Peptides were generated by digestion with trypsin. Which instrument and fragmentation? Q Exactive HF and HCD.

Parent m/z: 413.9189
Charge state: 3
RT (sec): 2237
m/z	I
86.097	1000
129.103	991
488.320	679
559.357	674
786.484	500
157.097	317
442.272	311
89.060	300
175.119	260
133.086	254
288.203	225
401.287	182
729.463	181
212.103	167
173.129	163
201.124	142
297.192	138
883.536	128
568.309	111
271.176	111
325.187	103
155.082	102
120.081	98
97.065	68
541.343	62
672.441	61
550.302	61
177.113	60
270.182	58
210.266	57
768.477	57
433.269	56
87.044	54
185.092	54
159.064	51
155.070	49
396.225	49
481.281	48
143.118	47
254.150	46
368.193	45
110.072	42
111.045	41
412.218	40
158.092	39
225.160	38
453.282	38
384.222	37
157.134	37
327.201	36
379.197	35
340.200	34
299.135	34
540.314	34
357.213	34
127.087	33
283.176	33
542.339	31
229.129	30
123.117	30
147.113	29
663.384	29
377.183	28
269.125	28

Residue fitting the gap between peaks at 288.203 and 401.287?
They sit 113.084 apart, and that matches leucine or isoleucine (L/I) (residue mass 113.084).

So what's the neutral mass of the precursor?
1238.735 Da, i.e. (m/z − 1.00728) × 3.

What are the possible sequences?
GVLSPGGLASLLR - 99%

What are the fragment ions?
175.119 is y1, 288.203 is y2, 401.287 is y3, 488.320 is y4, 559.357 is y5, 672.441 is y6, 729.463 is y7, 786.484 is y8, 883.536 is y9, 442.272 is y9++, 157.097 is b2, 270.182 is b3, 357.213 is b4, 568.309 is b7, 158.092 is y1-NH3, 271.176 is y2-NH3, 541.343 is y5-H2O, 768.477 is y8-H2O, 433.269 is y9-H2O++, 550.302 is b7-H2O, 663.384 is b8-H2O, 129.103 is a2, 540.314 is a7, 127.087 is internal-PG-CO, 155.082 is internal-PG, 173.129 is internal-LS-CO, 185.092 is internal-SP, 201.124 is internal-LS, 212.103 is internal-PGG, 299.135 is internal-SPGG, 325.187 is internal-PGGL, 396.225 is internal-PGGLA, 86.097 is imm L/I

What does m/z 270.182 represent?
Identity of m/z 270.182: b3 - the first 3 residues (GVL), charge 1+.

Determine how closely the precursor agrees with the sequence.
The m/z should be 413.9188 in theory, so the error is +0.2 ppm.